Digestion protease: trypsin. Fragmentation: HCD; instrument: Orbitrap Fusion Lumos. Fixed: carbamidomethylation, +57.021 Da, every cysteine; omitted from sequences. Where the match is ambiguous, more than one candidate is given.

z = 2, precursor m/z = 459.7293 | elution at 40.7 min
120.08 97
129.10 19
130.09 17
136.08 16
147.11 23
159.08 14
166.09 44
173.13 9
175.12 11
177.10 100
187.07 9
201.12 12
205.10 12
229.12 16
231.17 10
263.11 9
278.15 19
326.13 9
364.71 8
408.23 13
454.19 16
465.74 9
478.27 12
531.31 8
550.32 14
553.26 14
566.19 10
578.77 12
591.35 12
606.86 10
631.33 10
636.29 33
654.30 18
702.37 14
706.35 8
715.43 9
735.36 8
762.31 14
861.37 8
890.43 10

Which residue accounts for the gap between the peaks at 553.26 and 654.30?
Between the peaks lies a gap of 101.04, matching threonine (T), for which the residue mass is 101.05.

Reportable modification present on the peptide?
No, there is none to report.

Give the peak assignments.
120.08: imm. F, 166.09: y1, 636.29: b6-H2O, 654.30: b6, 454.19: b4, 553.26: b5, 326.13: b3, 735.36: b7-H2O

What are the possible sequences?
MGHQVTVF
Assignment confidence: firm, 99%

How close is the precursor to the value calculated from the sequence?
Calculated m/z: 459.7287; error: +1.2 ppm.

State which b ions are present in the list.
b3, b4, b5 and b6.

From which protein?
Sulfide dehydrogenase (Flavoprotein) subunit SudA (Moth_1517, Q2RIB3), residues 162 to 169 (not unique: other genes encoding it, 1).